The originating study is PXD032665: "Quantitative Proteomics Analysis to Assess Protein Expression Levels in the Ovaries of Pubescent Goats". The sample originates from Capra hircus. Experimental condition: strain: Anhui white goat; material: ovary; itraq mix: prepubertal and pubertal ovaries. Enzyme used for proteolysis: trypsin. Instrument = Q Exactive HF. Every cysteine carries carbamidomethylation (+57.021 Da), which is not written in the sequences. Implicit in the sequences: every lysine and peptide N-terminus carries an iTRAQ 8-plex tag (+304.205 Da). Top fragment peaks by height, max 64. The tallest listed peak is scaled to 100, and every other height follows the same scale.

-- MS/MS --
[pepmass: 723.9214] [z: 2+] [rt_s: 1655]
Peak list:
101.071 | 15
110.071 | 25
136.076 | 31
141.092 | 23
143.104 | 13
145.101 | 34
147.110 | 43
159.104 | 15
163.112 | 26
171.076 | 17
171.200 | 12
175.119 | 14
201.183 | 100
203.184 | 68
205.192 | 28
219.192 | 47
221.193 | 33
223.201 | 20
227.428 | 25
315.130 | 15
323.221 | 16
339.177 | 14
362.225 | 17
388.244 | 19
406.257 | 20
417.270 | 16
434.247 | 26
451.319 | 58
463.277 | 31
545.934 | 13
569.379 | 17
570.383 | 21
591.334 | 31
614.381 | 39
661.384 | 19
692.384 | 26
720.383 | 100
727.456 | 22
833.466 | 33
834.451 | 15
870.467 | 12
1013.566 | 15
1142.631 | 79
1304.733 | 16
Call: TGQEIYK, 99%
Modifications: only the fixed ones; Chemical formula: C51[13C]14H107N15[15N]2O19; Share of listed intensity explained: 33%; Bonds covered: 6 of 6; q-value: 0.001; Neutral mass: 1445.828 Da
Ions assigned: 451.319 -> y(1) | 614.381 -> y(2) | 727.456 -> y(3) | 406.257 -> b(1) | 463.277 -> b(2) | 591.334 -> b(3) | 720.383 -> b(4) | 833.466 -> b(5) | 692.384 -> a(4) | 315.130 -> int GQE | 101.071 -> Imm-Q | 136.076 -> Imm-Y